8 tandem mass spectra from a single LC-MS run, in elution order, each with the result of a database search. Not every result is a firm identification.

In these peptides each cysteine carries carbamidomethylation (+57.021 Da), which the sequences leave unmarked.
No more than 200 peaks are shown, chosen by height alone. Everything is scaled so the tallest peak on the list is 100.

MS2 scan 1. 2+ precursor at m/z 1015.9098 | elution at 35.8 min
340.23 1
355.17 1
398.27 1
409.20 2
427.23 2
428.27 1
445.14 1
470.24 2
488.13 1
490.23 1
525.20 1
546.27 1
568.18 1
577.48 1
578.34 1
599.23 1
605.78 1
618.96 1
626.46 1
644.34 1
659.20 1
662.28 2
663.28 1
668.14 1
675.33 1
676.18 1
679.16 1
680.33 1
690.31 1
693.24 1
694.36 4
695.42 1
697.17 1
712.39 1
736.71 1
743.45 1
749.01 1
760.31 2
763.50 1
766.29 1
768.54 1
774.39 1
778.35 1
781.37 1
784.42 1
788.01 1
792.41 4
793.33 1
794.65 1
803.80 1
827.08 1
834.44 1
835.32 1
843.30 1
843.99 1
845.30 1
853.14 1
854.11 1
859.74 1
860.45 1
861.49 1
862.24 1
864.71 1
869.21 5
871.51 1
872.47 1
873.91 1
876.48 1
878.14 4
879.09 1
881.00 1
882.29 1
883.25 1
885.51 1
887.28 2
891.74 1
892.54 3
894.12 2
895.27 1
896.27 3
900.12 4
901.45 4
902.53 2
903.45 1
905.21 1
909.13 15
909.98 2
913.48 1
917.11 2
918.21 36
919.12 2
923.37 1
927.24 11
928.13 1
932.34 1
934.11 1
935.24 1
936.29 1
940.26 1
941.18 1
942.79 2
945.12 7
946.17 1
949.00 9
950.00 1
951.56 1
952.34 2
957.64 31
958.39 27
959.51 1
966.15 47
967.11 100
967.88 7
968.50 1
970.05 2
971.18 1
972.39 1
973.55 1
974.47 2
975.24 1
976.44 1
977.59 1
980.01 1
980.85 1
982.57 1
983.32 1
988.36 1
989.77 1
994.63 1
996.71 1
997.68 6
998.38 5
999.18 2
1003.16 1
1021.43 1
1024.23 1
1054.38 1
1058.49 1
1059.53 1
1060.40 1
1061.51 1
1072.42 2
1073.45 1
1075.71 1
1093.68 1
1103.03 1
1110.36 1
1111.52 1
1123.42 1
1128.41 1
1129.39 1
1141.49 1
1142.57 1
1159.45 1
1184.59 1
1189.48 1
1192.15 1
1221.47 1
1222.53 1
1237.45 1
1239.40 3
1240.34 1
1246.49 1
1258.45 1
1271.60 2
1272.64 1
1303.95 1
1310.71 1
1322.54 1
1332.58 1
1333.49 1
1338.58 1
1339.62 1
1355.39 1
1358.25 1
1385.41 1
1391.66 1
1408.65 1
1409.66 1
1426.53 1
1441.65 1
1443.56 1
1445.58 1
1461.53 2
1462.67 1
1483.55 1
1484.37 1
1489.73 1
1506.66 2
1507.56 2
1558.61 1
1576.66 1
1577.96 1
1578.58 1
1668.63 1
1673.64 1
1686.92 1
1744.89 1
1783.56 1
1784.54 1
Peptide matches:
1. AGTKS[Phospho]PAVS[Phospho]PSKTS[Phospho]EDTK (prob. 0.80)
2. AGTKS[Phospho]PAVS[Phospho]PSKT[Phospho]SEDTK (prob. 0.10)
The fragments leave the site open.
Annotated peaks under the best match:
m/z 1239.40: y10
m/z 901.45: y15 2+
m/z 792.41: b8
m/z 1271.60: b12
m/z 662.28: y6-H3PO4
m/z 694.36: b8-H3PO4
m/z 967.11: precursor-H3PO4 2+
m/z 663.28: y6-H3PO4 iso1
m/z 695.42: b8-H3PO4 iso1
m/z 793.33: b8 iso1
m/z 1240.34: y10 iso1
m/z 1272.64: b12 iso1

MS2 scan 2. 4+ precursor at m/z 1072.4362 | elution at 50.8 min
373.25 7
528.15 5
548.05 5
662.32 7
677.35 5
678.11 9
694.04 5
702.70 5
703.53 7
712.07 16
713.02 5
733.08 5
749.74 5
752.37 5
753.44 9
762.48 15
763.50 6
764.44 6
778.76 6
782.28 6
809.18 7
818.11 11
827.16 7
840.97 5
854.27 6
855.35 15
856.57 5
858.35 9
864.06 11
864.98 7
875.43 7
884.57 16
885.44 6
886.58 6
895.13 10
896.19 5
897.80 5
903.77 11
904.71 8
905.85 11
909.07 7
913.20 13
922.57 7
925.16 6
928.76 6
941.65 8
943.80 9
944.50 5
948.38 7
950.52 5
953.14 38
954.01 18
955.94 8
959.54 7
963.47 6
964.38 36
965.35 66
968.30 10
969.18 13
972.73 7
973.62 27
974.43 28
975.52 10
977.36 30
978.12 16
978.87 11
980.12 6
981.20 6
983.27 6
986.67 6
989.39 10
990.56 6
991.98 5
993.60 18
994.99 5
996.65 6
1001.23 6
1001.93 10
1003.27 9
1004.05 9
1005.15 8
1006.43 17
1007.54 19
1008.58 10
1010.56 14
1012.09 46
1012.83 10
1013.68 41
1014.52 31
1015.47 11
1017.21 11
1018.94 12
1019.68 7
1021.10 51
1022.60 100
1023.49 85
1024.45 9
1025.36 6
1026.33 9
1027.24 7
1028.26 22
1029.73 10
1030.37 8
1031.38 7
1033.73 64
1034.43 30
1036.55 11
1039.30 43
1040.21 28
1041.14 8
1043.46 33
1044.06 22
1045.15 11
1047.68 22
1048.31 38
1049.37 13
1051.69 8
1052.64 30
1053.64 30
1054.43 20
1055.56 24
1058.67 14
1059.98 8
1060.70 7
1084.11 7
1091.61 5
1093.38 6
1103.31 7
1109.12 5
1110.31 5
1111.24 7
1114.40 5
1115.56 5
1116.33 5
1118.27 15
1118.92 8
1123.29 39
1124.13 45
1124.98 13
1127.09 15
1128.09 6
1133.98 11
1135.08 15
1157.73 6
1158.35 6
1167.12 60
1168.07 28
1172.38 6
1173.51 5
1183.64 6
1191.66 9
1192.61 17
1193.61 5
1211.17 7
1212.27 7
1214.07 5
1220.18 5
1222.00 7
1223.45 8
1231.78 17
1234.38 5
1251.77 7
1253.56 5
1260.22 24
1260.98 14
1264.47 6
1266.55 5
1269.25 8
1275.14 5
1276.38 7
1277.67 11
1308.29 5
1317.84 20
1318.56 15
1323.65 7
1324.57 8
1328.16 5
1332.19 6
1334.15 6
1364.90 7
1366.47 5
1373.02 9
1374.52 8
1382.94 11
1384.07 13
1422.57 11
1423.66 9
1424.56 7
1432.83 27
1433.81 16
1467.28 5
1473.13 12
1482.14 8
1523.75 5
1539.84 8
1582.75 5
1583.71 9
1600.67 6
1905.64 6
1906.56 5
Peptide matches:
1. HQPGQESTQQSDVTEDGESPEDPS[Phospho]GTEGQLS[Phospho]EEEKPEK with an M+1 precursor (prob. 0.60)
2. HQPGQESTQQSDVTEDGESPEDPSGT[Phospho]EGQLS[Phospho]EEEKPEK with an M+1 precursor (prob. 0.15)
3. HQPGQESTQQSDVTEDGESPEDPS[Phospho]GT[Phospho]EGQLSEEEKPEK with an M+1 precursor (prob. 0.15)
The fragments leave the site open.
Annotated peaks under the best match:
m/z 373.25: y3
m/z 1055.56: y8
m/z 1583.71: y13
m/z 953.14: y16 2+
m/z 1010.56: y17 2+
m/z 1123.29: y19 2+
m/z 1167.12: y20 2+
m/z 1260.22: y22 2+
m/z 1317.84: y23 2+
m/z 1432.83: y25 2+
m/z 1482.14: y26 2+
m/z 764.44: b7
m/z 993.60: b9
m/z 1422.57: b13
m/z 712.07: b13 2+
m/z 1523.75: b14
m/z 762.48: b14 2+
m/z 884.57: b16 2+
m/z 913.20: b17 2+
m/z 977.36: b18 2+
m/z 1021.10: b19 2+
m/z 1133.98: b21 2+
m/z 1191.66: b22 2+
m/z 1118.27: y20-H3PO4 2+
m/z 1012.09: b19-H2O 2+
m/z 1423.66: b13 iso1

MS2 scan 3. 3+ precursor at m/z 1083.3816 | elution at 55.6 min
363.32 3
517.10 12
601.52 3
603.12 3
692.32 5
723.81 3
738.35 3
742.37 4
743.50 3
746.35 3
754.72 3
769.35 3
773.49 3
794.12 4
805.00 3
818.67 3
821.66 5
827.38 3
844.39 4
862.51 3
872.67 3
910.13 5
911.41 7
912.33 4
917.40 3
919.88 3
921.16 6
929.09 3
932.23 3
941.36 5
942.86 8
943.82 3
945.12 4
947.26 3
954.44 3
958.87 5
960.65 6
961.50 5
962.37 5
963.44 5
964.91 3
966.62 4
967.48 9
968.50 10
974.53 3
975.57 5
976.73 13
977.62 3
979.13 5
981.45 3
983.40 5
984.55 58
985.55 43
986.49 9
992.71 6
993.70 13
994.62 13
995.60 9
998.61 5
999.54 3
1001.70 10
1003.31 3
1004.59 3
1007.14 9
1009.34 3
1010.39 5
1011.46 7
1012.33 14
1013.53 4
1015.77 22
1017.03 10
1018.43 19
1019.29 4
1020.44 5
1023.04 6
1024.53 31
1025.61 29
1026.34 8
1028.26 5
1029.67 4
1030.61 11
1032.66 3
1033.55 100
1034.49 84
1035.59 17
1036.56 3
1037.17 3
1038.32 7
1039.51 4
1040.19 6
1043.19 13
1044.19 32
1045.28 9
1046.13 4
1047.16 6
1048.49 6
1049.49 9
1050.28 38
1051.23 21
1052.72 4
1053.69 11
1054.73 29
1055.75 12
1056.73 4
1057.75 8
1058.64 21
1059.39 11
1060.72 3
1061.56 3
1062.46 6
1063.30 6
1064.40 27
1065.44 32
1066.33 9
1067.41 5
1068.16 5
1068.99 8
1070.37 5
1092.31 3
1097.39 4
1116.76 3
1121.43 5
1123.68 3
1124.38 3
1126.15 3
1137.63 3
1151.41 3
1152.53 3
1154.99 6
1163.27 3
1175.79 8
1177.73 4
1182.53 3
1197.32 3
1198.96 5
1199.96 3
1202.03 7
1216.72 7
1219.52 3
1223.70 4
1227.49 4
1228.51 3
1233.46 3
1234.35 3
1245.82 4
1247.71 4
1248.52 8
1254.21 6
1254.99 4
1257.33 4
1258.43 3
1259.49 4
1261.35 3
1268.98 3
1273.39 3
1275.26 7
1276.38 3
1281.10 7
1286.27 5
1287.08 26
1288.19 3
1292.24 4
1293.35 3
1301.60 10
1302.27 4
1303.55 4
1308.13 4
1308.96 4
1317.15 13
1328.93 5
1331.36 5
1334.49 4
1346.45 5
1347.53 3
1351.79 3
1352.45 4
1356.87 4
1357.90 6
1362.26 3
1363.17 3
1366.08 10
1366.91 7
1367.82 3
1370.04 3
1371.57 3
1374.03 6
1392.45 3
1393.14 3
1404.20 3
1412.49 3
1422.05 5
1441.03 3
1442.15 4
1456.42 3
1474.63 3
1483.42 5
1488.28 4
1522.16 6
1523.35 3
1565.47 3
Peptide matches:
1. S[Phospho]PNPSDGGGDTPLAQS[Phospho]DEEDGDDGGAEPGPCS with an M+1 precursor (prob. 0.30)
2. SPNPS[Phospho]DGGGDTPLAQS[Phospho]DEEDGDDGGAEPGPCS with an M+1 precursor (prob. 0.15)
3. SPNPSDGGGDT[Phospho]PLAQS[Phospho]DEEDGDDGGAEPGPCS with an M+1 precursor (prob. 0.10)
The fragments leave the site open.
Annotated peaks under the best match:
m/z 517.10: y5
m/z 1233.46: y13
m/z 1346.45: b14
m/z 1474.63: b15
m/z 1301.60: b26 2+
m/z 1366.08: b27 2+
m/z 967.48: b11-H3PO4
m/z 1064.40: b12-H3PO4
m/z 1317.15: b27-H3PO4 2+
m/z 1065.44: b11 or b20 2+
m/z 1050.28: precursor-H3PO4 3+
m/z 1347.53: b14 iso1

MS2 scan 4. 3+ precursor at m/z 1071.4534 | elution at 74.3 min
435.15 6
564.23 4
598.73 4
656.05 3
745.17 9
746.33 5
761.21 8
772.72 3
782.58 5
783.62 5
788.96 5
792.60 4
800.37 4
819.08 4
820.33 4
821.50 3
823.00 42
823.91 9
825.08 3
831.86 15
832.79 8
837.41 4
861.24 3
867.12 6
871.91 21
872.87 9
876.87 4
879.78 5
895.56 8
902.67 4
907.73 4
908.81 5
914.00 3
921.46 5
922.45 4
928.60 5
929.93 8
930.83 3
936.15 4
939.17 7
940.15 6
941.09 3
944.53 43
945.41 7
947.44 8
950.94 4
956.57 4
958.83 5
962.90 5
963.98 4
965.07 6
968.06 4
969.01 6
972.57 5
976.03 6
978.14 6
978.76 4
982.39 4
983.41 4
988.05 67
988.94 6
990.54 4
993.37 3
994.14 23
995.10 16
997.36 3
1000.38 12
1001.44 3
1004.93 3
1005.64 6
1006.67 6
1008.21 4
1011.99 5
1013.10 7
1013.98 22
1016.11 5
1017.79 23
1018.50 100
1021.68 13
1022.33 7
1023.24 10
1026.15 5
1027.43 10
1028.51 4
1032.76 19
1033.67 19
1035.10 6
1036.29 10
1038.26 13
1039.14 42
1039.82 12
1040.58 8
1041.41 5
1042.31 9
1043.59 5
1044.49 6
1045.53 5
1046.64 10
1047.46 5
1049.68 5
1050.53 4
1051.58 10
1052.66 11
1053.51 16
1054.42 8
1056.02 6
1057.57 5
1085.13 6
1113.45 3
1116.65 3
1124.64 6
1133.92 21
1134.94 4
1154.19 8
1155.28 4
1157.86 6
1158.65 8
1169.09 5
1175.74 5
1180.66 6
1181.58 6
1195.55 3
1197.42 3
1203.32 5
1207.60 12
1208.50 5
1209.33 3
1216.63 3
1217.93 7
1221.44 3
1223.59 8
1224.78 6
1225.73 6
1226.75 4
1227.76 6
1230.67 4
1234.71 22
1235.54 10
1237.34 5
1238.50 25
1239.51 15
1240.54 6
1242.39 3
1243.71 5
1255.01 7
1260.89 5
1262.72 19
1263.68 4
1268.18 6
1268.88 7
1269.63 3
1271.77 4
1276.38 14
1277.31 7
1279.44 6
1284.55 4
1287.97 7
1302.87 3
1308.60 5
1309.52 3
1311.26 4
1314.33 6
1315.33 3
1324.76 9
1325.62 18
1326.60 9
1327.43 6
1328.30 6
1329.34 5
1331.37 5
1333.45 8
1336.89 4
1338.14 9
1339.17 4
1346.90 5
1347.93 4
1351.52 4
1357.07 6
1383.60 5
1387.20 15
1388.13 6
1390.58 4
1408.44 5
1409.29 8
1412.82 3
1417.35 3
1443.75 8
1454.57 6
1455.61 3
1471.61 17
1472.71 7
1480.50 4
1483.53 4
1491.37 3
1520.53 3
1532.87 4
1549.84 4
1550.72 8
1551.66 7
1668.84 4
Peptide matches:
1. QVVEYYASQGISPGAPRPST[Phospho]PAMT[Phospho]PS[Phospho]PSP (prob. 0.25)
2. QVVEYYASQGISPGAPRPST[Phospho]PAMT[Phospho]PSPS[Phospho]P (prob. 0.25)
3. QVVEYYASQGISPGAPRPST[Phospho]PAMTPS[Phospho]PS[Phospho]P (prob. 0.20)
4. QVVEYYASQGISPGAPRPS[Phospho]TPAMT[Phospho]PS[Phospho]PSP (prob. 0.10)
The fragments leave the site open.
Annotated peaks under the best match:
m/z 564.23: y5
m/z 745.17: y6
m/z 947.44: y8
m/z 831.86: y14 2+
m/z 944.53: y17 2+
m/z 988.05: y18 2+
m/z 1443.75: y26 2+
m/z 1238.50: b11
m/z 1325.62: b12
m/z 1550.72: b15
m/z 1133.92: b21 2+
m/z 1234.71: b23 2+
m/z 823.00: y14-H2O 2+
m/z 1036.29: b20-H3PO4 2+
m/z 1276.38: b24-H3PO4 2+
m/z 1324.76: b25-H3PO4 2+
m/z 1039.14: precursor-H3PO4 3+
m/z 746.33: y6 iso1
m/z 1239.51: b11 iso1
m/z 1326.60: b12 iso1
m/z 1551.66: b15 iso1

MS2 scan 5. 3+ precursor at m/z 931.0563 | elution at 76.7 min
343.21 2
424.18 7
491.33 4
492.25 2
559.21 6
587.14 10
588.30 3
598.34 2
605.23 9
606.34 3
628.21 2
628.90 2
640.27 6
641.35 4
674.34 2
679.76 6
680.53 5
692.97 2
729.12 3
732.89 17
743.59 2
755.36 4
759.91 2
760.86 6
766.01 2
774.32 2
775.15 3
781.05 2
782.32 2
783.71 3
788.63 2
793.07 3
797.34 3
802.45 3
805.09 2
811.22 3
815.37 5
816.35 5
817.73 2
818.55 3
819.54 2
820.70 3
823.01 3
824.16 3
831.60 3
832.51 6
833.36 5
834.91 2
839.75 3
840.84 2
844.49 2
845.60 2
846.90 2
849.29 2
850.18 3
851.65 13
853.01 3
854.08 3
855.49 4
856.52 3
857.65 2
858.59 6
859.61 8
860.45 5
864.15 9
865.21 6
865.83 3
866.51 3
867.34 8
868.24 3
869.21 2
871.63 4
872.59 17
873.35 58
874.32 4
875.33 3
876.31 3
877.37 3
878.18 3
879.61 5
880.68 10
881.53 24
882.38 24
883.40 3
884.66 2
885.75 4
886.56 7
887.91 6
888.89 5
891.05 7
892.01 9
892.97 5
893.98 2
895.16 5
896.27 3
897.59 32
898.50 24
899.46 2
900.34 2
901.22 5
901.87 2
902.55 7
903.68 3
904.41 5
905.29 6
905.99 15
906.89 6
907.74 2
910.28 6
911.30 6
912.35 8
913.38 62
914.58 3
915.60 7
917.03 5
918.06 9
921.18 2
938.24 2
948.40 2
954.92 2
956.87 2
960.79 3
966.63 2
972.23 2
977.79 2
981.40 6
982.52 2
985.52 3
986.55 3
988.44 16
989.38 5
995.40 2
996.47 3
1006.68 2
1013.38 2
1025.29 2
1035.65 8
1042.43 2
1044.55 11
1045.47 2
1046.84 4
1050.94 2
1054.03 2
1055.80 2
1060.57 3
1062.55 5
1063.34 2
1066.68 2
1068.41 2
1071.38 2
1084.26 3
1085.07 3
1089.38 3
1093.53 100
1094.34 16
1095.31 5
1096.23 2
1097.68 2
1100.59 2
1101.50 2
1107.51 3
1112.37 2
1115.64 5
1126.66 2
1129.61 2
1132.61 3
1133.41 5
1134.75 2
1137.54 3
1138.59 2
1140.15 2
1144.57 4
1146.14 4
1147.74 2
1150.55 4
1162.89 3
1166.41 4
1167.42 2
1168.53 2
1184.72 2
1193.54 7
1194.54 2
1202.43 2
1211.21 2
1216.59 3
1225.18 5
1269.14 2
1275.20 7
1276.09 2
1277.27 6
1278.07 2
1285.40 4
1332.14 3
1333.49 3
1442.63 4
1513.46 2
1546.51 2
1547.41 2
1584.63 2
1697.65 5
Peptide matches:
1. GAIYSIPISEDGGGGS[Phospho]ST[Phospho]PEDPAEAPR with an M+1 precursor (prob. 0.35)
2. GAIYSIPISEDGGGGSS[Phospho]T[Phospho]PEDPAEAPR with an M+1 precursor (prob. 0.30)
3. GAIYSIPISEDGGGGS[Phospho]S[Phospho]TPEDPAEAPR with an M+1 precursor (prob. 0.20)
The fragments leave the site open.
Annotated peaks under the best match:
m/z 343.21: y3
m/z 640.27: y6
m/z 755.36: y7
m/z 981.40: y9
m/z 880.68: y17 2+
m/z 988.44: y19 2+
m/z 1093.53: y21 2+
m/z 605.23: b6
m/z 902.55: b9
m/z 867.34: y8-NH3
m/z 1044.55: y21-H3PO4 2+
m/z 587.14: b6-H2O
m/z 897.59: precursor-H3PO4 3+
m/z 588.30: b6-H2O iso1
m/z 606.34: b6 iso1
m/z 868.24: y8-NH3 iso1
m/z 903.68: b9 iso1
m/z 982.52: y9 iso1

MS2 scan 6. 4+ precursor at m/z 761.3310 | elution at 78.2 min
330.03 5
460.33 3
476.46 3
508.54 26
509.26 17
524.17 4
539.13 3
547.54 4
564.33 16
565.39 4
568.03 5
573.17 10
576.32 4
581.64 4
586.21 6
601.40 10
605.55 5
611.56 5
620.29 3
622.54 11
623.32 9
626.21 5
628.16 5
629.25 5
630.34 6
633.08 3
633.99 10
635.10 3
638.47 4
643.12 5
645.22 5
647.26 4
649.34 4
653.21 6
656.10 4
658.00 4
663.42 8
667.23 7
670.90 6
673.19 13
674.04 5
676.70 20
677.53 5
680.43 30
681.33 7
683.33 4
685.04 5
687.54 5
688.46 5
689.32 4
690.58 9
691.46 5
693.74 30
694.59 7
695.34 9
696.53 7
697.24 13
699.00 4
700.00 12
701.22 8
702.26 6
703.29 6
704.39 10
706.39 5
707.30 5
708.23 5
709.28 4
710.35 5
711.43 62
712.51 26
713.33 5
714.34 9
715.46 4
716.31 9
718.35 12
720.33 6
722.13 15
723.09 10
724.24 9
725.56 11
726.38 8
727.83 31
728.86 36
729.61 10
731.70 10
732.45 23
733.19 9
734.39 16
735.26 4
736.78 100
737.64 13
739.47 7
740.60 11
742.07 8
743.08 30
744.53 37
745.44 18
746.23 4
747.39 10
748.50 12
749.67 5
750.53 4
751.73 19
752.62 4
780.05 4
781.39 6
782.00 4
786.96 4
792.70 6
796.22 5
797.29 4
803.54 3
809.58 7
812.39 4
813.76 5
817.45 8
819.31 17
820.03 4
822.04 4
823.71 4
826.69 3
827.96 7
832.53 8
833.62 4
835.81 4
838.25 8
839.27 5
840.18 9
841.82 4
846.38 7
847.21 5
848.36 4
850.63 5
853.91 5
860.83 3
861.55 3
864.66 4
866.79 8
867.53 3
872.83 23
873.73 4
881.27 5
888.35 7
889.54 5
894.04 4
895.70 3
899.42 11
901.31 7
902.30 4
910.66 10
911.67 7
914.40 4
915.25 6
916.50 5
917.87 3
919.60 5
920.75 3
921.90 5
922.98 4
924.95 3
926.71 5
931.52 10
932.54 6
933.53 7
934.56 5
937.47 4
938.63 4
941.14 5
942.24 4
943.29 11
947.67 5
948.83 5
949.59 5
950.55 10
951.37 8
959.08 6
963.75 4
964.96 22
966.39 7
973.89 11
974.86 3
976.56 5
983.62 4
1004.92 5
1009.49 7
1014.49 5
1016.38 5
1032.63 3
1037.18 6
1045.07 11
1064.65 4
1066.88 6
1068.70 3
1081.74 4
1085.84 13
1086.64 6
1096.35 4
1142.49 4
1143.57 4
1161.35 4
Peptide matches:
1. AGSPLCNS[Phospho]NLQDSEEDVEPPSYHLFR with an M+1 precursor (prob. 0.40)
2. AGS[Phospho]PLCNSNLQDSEEDVEPPSYHLFR with an M+1 precursor (prob. 0.30)
3. AGSPLCNSNLQDS[Phospho]EEDVEPPSYHLFR with an M+1 precursor (prob. 0.15)
The fragments leave the site open.
Annotated peaks under the best match:
m/z 680.43: y11 2+
m/z 899.42: b16 2+
m/z 718.35: y5-NH3
m/z 910.66: y15 2+ or y22 3+
m/z 736.78: precursor-H3PO4 4+

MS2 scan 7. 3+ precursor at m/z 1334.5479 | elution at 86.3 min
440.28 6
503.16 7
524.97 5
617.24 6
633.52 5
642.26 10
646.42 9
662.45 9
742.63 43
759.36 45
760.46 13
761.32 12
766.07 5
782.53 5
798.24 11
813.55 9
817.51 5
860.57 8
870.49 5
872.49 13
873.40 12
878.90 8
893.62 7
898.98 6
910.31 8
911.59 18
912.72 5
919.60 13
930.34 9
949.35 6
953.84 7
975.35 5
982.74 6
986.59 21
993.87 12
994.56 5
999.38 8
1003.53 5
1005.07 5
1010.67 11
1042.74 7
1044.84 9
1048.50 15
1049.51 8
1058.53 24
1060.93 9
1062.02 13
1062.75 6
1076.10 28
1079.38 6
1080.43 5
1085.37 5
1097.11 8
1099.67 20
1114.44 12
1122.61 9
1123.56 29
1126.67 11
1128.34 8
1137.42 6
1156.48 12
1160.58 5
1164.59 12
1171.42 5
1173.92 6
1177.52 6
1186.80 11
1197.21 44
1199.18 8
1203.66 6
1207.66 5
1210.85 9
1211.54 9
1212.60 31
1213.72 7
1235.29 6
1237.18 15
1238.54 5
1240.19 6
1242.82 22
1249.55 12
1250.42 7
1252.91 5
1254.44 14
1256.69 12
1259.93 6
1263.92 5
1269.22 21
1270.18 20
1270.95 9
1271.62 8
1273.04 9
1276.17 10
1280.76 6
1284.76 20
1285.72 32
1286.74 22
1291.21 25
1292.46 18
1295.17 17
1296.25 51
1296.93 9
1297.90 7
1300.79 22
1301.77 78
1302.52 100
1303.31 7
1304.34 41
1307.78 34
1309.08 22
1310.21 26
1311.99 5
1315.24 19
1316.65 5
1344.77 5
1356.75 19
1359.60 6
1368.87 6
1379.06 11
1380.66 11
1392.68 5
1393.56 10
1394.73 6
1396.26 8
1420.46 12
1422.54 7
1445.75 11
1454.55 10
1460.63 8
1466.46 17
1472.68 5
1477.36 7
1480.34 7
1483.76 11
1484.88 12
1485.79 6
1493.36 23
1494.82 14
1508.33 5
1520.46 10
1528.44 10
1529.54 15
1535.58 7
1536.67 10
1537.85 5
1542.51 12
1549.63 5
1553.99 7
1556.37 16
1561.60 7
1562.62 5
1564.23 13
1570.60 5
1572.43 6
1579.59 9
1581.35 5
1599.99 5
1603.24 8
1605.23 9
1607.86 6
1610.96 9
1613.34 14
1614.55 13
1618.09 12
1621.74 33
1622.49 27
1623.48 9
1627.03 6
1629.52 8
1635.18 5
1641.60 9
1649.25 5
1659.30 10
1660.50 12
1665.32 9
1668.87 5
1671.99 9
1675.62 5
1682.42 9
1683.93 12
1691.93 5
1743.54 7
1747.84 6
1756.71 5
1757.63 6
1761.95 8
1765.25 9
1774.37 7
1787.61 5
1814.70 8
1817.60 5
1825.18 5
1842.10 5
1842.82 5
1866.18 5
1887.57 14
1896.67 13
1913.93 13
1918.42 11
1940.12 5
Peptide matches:
1. DETEYEYS[Phospho]GSEEEEEENDSGEPSSILNLPGESTLR with an M+1 precursor (prob. 0.50)
2. DETEYEYSGS[Phospho]EEEEEENDSGEPSSILNLPGESTLR with an M+1 precursor (prob. 0.25)
3. DETEYEY[Phospho]SGSEEEEEENDSGEPSSILNLPGESTLR with an M+1 precursor (prob. 0.05)
4. DET[Phospho]EYEYSGSEEEEEENDSGEPSSILNLPGESTLR with an M+1 precursor (prob. 0.05)
The fragments leave the site open.
Annotated peaks under the best match:
m/z 662.45: y6
m/z 759.36: y7
m/z 872.49: y8
m/z 986.59: y9
m/z 1099.67: y10
m/z 1212.60: y11
m/z 1483.76: y14
m/z 742.63: y14 2+
m/z 878.90: y17 2+
m/z 1122.61: y21 2+
m/z 1380.66: y25 2+
m/z 1682.42: y30 2+
m/z 930.34: b7
m/z 1307.78: b22 2+
m/z 1621.74: b28 2+
m/z 1913.93: b34 2+
m/z 999.38: b8-H3PO4
m/z 1302.52: b23-H3PO4 2+
m/z 1301.77: precursor-H3PO4 3+
m/z 760.46: y7 iso1
m/z 1213.72: y11 iso1
m/z 1484.88: y14 iso1

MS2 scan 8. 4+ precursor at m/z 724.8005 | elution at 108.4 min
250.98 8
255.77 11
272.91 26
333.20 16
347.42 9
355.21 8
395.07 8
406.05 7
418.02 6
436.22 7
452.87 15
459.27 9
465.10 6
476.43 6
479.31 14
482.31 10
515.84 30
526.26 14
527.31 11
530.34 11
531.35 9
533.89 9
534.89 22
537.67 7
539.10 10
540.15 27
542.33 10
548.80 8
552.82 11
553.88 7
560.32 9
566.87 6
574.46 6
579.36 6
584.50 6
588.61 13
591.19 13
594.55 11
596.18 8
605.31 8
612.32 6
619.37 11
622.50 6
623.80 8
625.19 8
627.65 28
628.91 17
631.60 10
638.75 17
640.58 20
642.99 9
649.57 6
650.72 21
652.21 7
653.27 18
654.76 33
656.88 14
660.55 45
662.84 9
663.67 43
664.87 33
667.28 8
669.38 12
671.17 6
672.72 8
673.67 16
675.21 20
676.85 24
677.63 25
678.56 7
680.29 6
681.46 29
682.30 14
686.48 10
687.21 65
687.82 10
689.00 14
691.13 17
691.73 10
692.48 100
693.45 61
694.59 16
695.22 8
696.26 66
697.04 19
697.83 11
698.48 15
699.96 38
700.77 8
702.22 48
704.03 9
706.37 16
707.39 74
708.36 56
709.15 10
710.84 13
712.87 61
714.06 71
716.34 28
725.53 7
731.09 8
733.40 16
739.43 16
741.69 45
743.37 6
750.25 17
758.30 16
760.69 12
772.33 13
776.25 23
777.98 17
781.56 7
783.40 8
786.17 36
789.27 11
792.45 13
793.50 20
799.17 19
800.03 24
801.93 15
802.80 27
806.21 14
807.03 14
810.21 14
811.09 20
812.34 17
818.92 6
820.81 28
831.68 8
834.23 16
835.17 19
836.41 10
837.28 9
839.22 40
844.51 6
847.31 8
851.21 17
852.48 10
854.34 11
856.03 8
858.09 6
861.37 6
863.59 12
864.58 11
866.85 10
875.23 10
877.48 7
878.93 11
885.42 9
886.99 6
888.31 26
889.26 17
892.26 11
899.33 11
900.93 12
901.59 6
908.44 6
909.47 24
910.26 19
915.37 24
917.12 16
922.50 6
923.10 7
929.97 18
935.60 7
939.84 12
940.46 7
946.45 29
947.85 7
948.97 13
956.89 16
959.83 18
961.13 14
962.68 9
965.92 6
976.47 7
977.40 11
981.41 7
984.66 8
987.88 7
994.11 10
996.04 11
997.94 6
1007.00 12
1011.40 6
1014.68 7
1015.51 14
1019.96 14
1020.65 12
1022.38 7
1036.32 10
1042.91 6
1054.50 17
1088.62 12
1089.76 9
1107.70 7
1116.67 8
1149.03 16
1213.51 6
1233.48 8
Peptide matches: no reliable match

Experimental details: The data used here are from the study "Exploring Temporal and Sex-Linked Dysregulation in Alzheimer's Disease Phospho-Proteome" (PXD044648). The origin of the sample is Mus musculus. The sample: material: hippocampus; time: 9 months of age; extract: TiO2-enriched phosphopeptides. Proteolysis was carried out with trypsin. Instrument used: LTQ Orbitrap Elite. Fragmentation used: CID. Fragment tolerance: 0.5 m/z.